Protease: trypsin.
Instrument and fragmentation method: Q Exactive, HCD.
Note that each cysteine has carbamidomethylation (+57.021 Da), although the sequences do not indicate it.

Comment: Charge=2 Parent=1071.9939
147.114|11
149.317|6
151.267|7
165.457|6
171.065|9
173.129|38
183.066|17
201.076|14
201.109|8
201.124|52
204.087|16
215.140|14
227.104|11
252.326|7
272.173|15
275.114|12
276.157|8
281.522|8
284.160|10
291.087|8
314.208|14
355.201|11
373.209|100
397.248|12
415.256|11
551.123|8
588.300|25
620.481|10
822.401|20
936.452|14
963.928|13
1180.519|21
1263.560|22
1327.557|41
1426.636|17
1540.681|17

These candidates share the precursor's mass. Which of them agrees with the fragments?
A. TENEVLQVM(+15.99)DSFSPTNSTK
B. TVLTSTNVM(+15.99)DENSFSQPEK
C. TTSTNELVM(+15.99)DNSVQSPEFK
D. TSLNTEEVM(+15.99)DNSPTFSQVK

B, i.e. TVLTSTNVM(+15.99)DENSFSQPEK. Matched b and y ions per candidate: 1 for A, 13 for B, 1 for C and 1 for D.

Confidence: high
Fragment ions: y1 = 147.114; y2 = 276.157; y3 = 373.209; y5 = 588.300; y7 = 822.401; y8 = 936.452; y10 = 1180.519; y11 = 1327.557; y12 = 1426.636; y13 = 1540.681; b2 = 201.124; b3 = 314.208; b4 = 415.256; y3-H2O = 355.201; y11-CH4SO = 1263.560; b4-H2O = 397.248; a2 = 173.129; internal LT = 215.140; internal PE = 227.104